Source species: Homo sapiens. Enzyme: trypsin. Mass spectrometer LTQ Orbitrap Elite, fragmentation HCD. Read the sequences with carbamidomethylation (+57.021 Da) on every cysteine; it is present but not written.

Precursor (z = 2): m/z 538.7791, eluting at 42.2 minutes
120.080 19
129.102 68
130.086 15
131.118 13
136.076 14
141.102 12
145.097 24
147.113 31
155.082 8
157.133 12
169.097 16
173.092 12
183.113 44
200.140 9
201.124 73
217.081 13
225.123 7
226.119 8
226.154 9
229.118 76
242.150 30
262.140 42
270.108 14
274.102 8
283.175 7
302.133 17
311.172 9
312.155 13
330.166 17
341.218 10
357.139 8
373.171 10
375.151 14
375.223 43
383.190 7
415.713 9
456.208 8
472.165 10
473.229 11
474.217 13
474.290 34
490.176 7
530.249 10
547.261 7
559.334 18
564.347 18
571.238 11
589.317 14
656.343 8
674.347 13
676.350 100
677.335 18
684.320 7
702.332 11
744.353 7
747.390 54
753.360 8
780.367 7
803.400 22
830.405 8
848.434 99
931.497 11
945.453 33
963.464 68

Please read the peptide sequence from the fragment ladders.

A precursor at m/z 538.7791 with charge 2+ means a neutral mass of 1075.544 Da.

y ladder as read from the C-terminus, with water plus a proton (19.018) as the base:
y1 147.113: +128.095 = K
y2 262.140: +115.027 = D
y3 375.223: +113.083 = L/I
y4 474.290: +99.067 = V
y5 589.317: +115.027 = D
y6 676.350: +87.033 = S
y7 747.390: +71.040 = A
y8 848.434: +101.044 = T
y9 963.464: +115.030 = D
From: last y ion; to: whole peptide (MH+); difference: 113.09 = L/I

b series read N-terminus first; origin at a proton (1.007):
b2 229.118: +228.111 = a mass that would fit D + L/I, or E + V, or M + P
b3 330.166: +101.048 = T
b(n) 702.332: +372.166 = tentatively W + W
(MH+ - H2O) less the final b ion: 356.21 = a gap that this step does not resolve

The matching peptide is LDTASDVLDK; 1075.540 Da is its calculated mass. Note that the steps do not separate L from I.

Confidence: very high, 99%
What each peak is: 129.102 = y1-H2O, 130.086 = y1-NH3, 145.097 = internal TA-CO, 147.113 = y1, 155.082 = internal TA-H2O, 173.092 = internal TA, 201.124 = a2, 217.081 = internal DT, 229.118 = b2, 262.140 = y2, 274.102 = internal ASD, 302.133 = internal SDV, 312.155 = b3-H2O, 330.166 = b3, 373.171 = internal ASDV, 375.151 = internal DTAS, 375.223 = y3, 383.190 = b4-H2O, 415.713 = y8-H2O++, 473.229 = y9-H2O++, 474.290 = y4, 589.317 = y5, 676.350 = y6, 684.320 = b7-H2O, 702.332 = b7, 747.390 = y7, 848.434 = y8, 945.453 = y9-H2O, 963.464 = y9